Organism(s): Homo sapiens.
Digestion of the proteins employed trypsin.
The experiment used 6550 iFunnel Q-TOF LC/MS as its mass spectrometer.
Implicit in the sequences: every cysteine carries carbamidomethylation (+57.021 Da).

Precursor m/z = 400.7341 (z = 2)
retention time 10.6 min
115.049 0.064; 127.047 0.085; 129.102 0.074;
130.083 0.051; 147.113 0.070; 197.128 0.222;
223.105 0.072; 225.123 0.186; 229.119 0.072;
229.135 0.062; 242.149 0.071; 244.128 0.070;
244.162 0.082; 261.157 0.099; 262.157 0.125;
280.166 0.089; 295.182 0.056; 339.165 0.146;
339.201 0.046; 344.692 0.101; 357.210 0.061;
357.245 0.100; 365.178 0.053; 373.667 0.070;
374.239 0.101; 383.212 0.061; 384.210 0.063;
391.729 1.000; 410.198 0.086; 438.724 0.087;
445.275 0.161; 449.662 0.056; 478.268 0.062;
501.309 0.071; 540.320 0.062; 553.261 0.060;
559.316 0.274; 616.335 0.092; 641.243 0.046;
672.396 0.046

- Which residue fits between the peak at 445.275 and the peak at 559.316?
  Spacing 114.041 -> asparagine (N), residue mass 114.043.

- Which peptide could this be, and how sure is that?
  QLNALNK, high, 99%

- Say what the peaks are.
  129.10 (y1-H2O) | 147.11 (y1) | 225.12 (b2-NH3) | 242.15 (b2) | 244.13 (y2-NH3) | 261.16 (y2) | 280.17 (y5^2+) | 339.17 (b3-NH3) | 357.21 (y3-NH3) | 374.24 (y3) | 391.73 (p-H2O^2+) | 410.20 (b4-NH3) | 445.28 (y4) | 540.32 (b5) | 559.32 (y5) | 672.40 (y6)

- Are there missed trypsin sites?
  There are none.

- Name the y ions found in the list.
  y1, y2, y3, y4, y5 and y6.

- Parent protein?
  Aldo-keto reductase family 1 member A1 (AKR1A1, P14550), residues 288 to 294; the same sequence is also encoded elsewhere (other genes: 1).